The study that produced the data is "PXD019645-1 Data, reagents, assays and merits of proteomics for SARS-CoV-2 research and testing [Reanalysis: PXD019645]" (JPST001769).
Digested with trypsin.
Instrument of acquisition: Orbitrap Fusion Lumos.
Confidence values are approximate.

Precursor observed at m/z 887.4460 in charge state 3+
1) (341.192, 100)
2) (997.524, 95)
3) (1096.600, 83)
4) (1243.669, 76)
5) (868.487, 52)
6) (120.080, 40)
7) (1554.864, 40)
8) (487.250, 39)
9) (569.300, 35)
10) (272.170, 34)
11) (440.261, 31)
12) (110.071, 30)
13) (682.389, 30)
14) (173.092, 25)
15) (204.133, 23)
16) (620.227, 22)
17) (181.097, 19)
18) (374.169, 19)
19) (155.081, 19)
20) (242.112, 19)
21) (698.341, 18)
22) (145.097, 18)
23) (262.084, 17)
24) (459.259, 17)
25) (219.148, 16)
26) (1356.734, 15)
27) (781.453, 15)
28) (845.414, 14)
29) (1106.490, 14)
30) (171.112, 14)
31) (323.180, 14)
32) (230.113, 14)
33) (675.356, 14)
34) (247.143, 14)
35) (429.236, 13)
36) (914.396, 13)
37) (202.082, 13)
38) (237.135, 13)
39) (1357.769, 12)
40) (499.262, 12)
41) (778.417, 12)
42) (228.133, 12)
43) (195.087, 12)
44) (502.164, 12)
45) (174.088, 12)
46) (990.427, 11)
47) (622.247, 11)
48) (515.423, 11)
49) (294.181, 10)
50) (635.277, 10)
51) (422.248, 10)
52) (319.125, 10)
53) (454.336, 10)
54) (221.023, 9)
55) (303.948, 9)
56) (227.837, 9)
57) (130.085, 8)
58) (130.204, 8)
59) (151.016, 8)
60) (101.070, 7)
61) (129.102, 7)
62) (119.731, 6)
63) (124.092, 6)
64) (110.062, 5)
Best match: ATSNLTQENM(+15.99)PTLFVESVLEVHGK (firm)
Mods: oxidation on M10
Chemical formula: C115H186N30O40S
Calculated mass: 2659.3163 Da
Precursor error: -0.1 ppm
Intensity explained: 79%
Residues the ladder does not order: A1-T2, S3-N4, T6-E8, N9-M10, P11-T12, G23-K24
Annotation:
- 101.070: immonium Q
- 110.071: immonium H
- 120.080: immonium F
- 129.102: y1-H2O
- 130.085: y1-NH3
- 145.097: a2
- 155.081: b2-H2O
- 173.092: b2
- 174.088: internal-SN-CO
- 195.087: internal-HG
- 202.082: internal-SN
- 204.133: y2
- 219.148: internal-FV-CO
- 228.133: internal-NL
- 230.113: internal-TQ
- 237.135: internal-VH
- 242.112: b3-H2O
- 247.143: internal-FV
- 262.084: internal-NM(+15.99)
- 323.180: y3-H2O
- 341.192: y3
- 374.169: b4
- 422.248: y4-H2O
- 429.236: internal-ESVL
- 440.261: y4
- 459.259: a5
- 487.250: b5
- 499.262: y9++
- 569.300: y5
- 682.389: y6
- 698.341: b7-H2O
- 781.453: y7
- 845.414: b8
- 868.487: y8
- 997.524: y9
- 1096.600: y10
- 1106.490: b10
- 1243.669: y11
- 1356.734: y12
- 1554.864: y14